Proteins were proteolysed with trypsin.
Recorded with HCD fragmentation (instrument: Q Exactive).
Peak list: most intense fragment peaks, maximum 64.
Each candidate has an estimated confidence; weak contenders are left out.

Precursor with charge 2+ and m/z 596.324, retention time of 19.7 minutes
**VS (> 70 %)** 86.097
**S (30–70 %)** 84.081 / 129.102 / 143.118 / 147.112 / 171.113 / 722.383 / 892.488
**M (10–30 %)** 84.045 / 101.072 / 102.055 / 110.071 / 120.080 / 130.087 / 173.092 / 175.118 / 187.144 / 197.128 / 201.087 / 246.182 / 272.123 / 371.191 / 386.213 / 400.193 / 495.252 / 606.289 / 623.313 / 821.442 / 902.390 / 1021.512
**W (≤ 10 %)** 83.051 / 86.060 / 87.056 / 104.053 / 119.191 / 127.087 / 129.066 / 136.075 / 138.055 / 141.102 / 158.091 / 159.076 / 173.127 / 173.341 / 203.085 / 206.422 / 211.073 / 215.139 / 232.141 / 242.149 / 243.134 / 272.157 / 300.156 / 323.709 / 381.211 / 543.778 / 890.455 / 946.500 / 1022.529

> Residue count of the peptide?
11 amino acid residues.

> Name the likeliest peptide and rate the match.
VAEAVVQNYAK
Assignment confidence: secure

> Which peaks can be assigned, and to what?
b2 at 171.113, y1-18 at 129.102, a2 at 143.118, imm(K-17) at 84.081, y1 at 147.112, y6 at 722.383, y8 at 892.488, int(AEA) at 272.123, imm(E) at 102.055, y1-17 at 130.087, y5 at 623.313, y7 at 821.442, b4 at 371.191, imm(Q) at 101.072, imm(E-18) at 84.045, y4 at 495.252, y5-17 at 606.289, a3 at 272.157, imm(Y) at 136.075, b3 at 300.156, imm(N) at 87.056, y3 at 381.211

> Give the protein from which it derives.
Methionine--tRNA ligase (metG, E6MIK2, Pseudoramibacter alactolyticus), residues 464 to 474.